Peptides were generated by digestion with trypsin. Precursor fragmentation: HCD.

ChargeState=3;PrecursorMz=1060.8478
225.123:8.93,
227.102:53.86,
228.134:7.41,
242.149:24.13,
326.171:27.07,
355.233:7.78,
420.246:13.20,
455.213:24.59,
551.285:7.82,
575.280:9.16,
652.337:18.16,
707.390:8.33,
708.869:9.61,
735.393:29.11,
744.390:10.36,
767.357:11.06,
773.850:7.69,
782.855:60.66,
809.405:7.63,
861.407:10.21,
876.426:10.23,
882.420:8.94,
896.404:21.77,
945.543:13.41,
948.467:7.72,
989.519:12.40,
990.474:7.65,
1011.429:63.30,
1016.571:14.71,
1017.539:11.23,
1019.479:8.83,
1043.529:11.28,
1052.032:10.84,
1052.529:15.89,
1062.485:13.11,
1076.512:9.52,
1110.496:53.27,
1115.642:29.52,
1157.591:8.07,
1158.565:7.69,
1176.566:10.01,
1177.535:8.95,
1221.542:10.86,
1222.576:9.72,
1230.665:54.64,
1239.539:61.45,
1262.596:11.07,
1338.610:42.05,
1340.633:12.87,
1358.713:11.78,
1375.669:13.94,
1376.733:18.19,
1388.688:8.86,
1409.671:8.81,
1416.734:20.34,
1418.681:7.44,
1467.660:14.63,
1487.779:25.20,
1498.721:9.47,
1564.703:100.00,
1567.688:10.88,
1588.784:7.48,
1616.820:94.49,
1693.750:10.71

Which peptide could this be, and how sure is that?
IQLWGHPIAVDWAEPEVEVDEDTMSSVK
Est. probability: 0.99

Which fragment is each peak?
y4 (420.246), y5 (551.285), y6 (652.337), y7 (767.357), y8 (896.404), y9 (1011.429), y10 (1110.496), y11 (1239.539), y12 (1338.610), y13 (1467.660), y14 (1564.703), y14²⁺ (782.855), y15 (1693.750), b2 (242.149), b3 (355.233), b6 (735.393), b8 (945.543), b9 (1016.571), b10 (1115.642), b11 (1230.665), b12 (1416.734), b12²⁺ (708.869), b13 (1487.779), b13²⁺ (744.390), b14 (1616.820), y11-H2O (1221.542), y14-H2O²⁺ (773.850), b2-NH3 (225.123), internal-EP (227.102), internal-PEV (326.171), internal-EPEV (455.213)

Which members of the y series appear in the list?
y4, y5, y6, y7, y8, y9, y10, y11, y12, y13, y14 and y15.